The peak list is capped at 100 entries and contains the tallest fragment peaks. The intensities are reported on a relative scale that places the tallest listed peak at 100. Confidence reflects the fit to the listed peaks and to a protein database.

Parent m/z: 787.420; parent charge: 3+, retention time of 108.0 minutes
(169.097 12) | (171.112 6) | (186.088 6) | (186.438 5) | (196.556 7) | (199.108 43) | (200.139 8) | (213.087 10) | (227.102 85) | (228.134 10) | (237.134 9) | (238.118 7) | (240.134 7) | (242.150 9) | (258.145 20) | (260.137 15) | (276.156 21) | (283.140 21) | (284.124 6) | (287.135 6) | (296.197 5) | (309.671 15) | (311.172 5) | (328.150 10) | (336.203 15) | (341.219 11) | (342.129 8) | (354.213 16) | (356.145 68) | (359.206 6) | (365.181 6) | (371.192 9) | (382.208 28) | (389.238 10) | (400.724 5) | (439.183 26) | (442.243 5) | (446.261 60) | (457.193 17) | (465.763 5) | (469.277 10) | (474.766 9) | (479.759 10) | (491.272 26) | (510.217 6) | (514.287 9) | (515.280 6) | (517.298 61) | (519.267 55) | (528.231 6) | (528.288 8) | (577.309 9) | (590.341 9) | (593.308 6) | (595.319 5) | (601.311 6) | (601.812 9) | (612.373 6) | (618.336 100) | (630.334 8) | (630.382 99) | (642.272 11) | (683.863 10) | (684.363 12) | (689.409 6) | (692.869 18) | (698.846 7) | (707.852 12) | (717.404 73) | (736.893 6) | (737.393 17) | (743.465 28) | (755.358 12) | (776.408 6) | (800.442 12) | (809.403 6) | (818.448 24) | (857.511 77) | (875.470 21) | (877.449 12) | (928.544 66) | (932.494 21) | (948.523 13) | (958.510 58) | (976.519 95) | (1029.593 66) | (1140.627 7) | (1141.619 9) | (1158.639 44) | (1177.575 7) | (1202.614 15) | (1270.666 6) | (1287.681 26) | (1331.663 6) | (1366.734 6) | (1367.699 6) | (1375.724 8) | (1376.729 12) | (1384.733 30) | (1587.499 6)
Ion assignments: 618.336 = b6; 630.382 = y6; 976.519 = b10; 227.102 = int. PE; 857.511 = y8; 717.404 = b7; 356.145 = int. PEE; 928.544 = y9; 1029.593 = y10; 517.298 = y5; 446.261 = y4; 958.510 = b10-18; 519.267 = b5; 1158.639 = y11; 199.108 = int. TP; 1384.733 = y13; 743.465 = y7; 382.208 = b4; 491.272 = a5; 1287.681 = y12; 818.448 = b8; 875.470 = b9; 283.140 = b3; 276.156 = y2; 258.145 = y2-18; 692.869 = y13^2; 457.193 = int. TPEE; 354.213 = a4; 1202.614 = b12; 309.671 = b6^2; 260.137 = b5^2; 336.203 = int. VHV; 948.523 = a10; 800.442 = b8-18; 707.852 = b14-18^2; 169.097 = b2; 684.363 = y13-18^2 isotope; 341.219 = int. NIL; 642.272 = int. PEETAN; 389.238 = y3; 479.759 = b10-18^2; 683.863 = y13-18^2; 228.134 = int. NI; 328.150 = int. TPE; 1141.619 = y11-17; 371.192 = int. AGLE; 242.150 = int. LAG; 590.341 = a6; 601.812 = b12^2; 237.134 = int. VH; 528.288 = b11-18^2; 200.139 = int. NI-28; 1140.627 = y11-18; 689.409 = a7; 186.088 = int. AN; 1331.663 = b13; 612.373 = y6-18; 528.231 = int. PEETA; 287.135 = int. TAN; 171.112 = int. GL; 601.311 = b6-17; 809.403 = b16^2; 1367.699 = y13-17; 359.206 = b7^2; 365.181 = b4-17; 400.724 = b8-18^2
Plausible peptides:
  PANVHVVTGTPEETANILAGLEK: 99%
Modifications: none
Intensity explained: 85%
Bond coverage: 20 of 22
Protein match: phosphoenolpyruvate carboxykinase (GTP) (LOC115570473, A0A671VR66)
Protein positions: 51-73
Order not fixed by the main ion series: P1-A2, E22-K23

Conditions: Source species: Sparus aurata. Experimental condition: material: liver; trial: net handling; time: 45 days. The proteins had been digested by trypsin. Instrument | Q Exactive.